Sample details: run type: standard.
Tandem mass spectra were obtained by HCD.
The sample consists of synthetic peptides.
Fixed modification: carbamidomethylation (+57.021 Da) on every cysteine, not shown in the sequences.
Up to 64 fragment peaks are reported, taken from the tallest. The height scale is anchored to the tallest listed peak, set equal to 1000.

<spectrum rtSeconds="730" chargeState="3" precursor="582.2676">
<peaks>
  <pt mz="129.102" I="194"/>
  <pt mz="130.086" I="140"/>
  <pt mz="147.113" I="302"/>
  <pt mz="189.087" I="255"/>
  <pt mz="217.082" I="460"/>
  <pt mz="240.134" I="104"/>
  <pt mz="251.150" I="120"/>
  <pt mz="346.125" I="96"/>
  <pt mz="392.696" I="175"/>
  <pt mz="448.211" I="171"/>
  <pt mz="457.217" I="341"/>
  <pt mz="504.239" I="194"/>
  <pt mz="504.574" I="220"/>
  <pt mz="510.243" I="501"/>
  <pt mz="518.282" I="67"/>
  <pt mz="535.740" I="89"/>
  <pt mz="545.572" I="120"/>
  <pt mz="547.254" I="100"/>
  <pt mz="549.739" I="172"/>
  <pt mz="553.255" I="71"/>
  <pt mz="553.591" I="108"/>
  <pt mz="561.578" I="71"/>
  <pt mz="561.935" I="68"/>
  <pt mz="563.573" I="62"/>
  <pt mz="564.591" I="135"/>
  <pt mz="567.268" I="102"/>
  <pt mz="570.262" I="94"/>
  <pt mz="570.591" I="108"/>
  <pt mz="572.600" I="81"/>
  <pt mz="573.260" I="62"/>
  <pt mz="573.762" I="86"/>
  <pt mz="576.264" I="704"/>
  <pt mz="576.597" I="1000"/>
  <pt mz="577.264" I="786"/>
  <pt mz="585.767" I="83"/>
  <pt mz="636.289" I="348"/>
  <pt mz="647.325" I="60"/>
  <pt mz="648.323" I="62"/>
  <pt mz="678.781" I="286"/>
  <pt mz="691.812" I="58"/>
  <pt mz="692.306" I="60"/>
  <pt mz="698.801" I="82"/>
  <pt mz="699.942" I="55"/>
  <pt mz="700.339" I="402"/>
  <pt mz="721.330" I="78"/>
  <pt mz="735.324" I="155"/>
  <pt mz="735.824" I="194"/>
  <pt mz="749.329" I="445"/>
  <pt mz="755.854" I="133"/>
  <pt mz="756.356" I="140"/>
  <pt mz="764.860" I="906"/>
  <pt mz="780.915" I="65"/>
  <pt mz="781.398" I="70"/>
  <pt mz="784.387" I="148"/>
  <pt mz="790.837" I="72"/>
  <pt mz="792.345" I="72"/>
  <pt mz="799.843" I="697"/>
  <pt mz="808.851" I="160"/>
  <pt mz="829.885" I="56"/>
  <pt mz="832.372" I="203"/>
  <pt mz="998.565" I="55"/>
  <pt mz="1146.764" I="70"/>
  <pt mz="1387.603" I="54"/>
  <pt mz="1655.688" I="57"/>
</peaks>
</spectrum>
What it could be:
1. SEEKTQEEHEEIEK, probability 0.99
Modifications: none; Precursor error: +0.6 ppm; Share of listed intensity explained: 68%; Stretches of unproven order: Q6-E7
Peak assignments:
ion	m/z
y1-H2O	129.102
y1-NH3	130.086
y1	147.113
a2	189.087
b2	217.082
b3	346.125
y6²⁺	392.696
y7-H2O²⁺	448.211
y7²⁺	457.217
y12³⁺	510.243
y4	518.282
b9²⁺	549.739
y13³⁺	553.255
y13³⁺+i	553.591
precursor-H2O³⁺	576.264
precursor-NH3³⁺	576.597
y9²⁺	585.767
y10²⁺	636.289
y5	647.325
b11²⁺	678.781
y11²⁺	700.339
b12²⁺	735.324
b12²⁺+i	735.824
y12-H2O²⁺	755.854
y12-H2O²⁺+i	756.356
y12²⁺	764.860
y6	784.387
b13-H2O²⁺	790.837
b13²⁺	799.843
b7	832.372